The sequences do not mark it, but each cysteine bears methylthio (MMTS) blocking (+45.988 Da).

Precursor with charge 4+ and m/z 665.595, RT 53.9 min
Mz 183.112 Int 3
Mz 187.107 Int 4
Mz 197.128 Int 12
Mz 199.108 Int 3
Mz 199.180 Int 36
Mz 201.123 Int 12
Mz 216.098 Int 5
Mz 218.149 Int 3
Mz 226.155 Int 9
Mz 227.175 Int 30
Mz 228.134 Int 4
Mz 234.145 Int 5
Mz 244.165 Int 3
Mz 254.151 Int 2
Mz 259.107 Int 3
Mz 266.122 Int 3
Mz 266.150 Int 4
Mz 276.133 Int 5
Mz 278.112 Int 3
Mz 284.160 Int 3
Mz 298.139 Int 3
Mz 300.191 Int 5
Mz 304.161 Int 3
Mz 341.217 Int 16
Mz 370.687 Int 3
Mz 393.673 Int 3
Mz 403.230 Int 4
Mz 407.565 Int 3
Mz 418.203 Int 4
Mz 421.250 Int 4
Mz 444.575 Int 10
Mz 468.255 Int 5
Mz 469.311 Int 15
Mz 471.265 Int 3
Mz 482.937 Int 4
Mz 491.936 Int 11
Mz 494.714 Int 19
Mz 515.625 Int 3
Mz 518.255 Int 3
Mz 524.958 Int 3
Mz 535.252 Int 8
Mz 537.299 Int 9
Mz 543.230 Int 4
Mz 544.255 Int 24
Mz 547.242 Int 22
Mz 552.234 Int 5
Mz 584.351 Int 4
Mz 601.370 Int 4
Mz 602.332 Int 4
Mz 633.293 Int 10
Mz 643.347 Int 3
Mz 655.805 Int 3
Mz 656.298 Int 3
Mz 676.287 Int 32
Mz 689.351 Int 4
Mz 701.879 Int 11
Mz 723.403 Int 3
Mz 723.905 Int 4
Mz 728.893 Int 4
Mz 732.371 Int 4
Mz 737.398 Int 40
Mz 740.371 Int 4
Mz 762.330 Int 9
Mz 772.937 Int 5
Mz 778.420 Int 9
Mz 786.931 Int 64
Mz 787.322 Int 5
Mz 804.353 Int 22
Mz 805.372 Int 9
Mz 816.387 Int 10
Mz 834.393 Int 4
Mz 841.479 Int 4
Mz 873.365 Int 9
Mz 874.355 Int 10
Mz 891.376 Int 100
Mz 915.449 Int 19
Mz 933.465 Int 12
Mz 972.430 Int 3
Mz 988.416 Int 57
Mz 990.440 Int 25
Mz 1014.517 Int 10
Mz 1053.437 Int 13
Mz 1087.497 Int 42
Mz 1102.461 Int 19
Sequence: RLSNLKEPQHQAAVPVSQEENER
Confidence: very strong, 99%
Molecular formula: C111H183N37O39
Intensity explained: 57%
Backbone bonds with an ion: 15 of 22
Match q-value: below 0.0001
Protein's organism: Saccharomyces cerevisiae
Labelled peaks: y7 891.38 | b14(2+) 786.93 | y9 1087.50 | b13(2+) 737.40 | y5 676.29 | y8 990.44 | y9(2+) 544.26 | y6 804.35 | y4 547.24 | int. LS 201.12 | int. VP 197.13 | b13(3+) 491.94 | b12(2+) 701.88 | b11(3+) 444.58 | y7-17 874.36 | y7-18 873.37 | b14-17(2+) 778.42 | y9-18(2+) 535.25 | b12(3+) 468.26 | y6-17 787.32 | int. SQ 216.10 | b7 841.48 | y3 418.20 | b10(2+) 602.33 | b13-17(2+) 728.89 | int. VS 187.11 | int. PVS-18 266.15 | b5 584.35 | b7(2+) 421.25 | int. NL 228.13 | y8-18 972.43 | b14(3+) 524.96 | b4 471.27 | int. PVS 284.16 | y6-18(2+) 393.67 | int. QH 266.12 | y2 304.16 | int. LS-18 183.11

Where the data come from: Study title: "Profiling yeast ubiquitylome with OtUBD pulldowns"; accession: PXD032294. This sample is of Saccharomyces cerevisiae origin. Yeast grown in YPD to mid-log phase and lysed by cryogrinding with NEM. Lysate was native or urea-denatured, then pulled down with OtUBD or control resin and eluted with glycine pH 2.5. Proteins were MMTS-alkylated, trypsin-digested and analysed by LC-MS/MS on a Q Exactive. Sample conditions: material: whole cell lysate, affinity pulldown eluate; medium: YPD; time: mid-exponential phase. Protein digestion was performed with trypsin. Data were collected on Q Exactive.